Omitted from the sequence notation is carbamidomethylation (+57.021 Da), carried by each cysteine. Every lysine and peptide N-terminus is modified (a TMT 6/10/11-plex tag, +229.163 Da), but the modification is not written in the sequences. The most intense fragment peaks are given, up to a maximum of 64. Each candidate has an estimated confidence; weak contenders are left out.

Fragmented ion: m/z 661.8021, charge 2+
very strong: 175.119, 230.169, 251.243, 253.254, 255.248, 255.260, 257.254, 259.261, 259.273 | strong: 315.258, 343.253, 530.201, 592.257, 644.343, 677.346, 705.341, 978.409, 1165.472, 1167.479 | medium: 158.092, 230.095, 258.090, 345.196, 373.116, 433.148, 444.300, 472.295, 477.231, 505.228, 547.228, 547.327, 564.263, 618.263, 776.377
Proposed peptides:
- DCSIAPCDR (99%)
Modifications: only the fixed ones
Molecular formula: C49[13C]4H88N15[15N]O19S2
Calculated mass: 1321.5958 Da
Backbone bonds with an ion: 6 of 8
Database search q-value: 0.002
From protein: Aminopeptidase (MGAL_10B019629, A0A8B6D196)
Protein positions: 634-642
Organism: Mytilus galloprovincialis
Residues whose order the peaks leave open: P6-D8
Identified fragments: 158.092 = y1-NH3+, 175.119 = y1+, 230.169 = intact tag, 345.196 = b1+, 373.116 = internal-PCD, 433.148 = y3-NH3+, 477.231 = a2+, 505.228 = b2+, 530.201 = y4-NH3+, 547.228 = y4+, 564.263 = a3+, 592.257 = b3+, 618.263 = y5+, 677.346 = a4+, 705.341 = b4+, 776.377 = b5+, 978.409 = y8+

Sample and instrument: Taxonomy: Mytilus galloprovincialis. Conditions of this sample: material: oocytes; multiplexed conditions: seawater control, DMSO 1.5 M, ethylene glycol 1.5 M, each cryoprotectant with flash freezing or monitored slow freezing; fraction: 1. Enzyme: trypsin. Instrument = LTQ Orbitrap Elite.